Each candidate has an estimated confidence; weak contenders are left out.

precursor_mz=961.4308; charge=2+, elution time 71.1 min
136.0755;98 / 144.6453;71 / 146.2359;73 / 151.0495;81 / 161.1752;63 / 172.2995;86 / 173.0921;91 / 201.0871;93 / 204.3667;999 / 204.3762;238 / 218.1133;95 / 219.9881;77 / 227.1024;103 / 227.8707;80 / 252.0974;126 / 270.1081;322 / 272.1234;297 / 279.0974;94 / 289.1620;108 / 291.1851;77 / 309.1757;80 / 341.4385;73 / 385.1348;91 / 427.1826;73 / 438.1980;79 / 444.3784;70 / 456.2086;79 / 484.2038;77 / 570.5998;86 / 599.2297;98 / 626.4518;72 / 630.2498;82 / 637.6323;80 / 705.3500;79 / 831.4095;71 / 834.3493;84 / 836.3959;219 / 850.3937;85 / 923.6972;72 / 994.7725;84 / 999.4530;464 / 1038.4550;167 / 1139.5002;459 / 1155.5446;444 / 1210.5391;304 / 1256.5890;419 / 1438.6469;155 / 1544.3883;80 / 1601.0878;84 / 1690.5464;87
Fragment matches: y8 = 850.3937; y10 = 1038.4550; y11 = 1139.5002; y12 = 1210.5391; y14 = 1438.6469; b3 = 270.1081; b4 = 385.1348; b5 = 484.2038; b6 = 599.2297; b3-H2O = 252.0974; a5 = 456.2086; internal-PDVD = 427.1826
Match: DGPDVDIATGMSGPEFDAK 90%
Chemical formula: C81H124N20O32S
Theoretical neutral mass: 1920.8411 Da
Precursor mass error: +3.1 ppm
Intensity explained: 27%

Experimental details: Enzyme: trypsin. Measured on Q Exactive.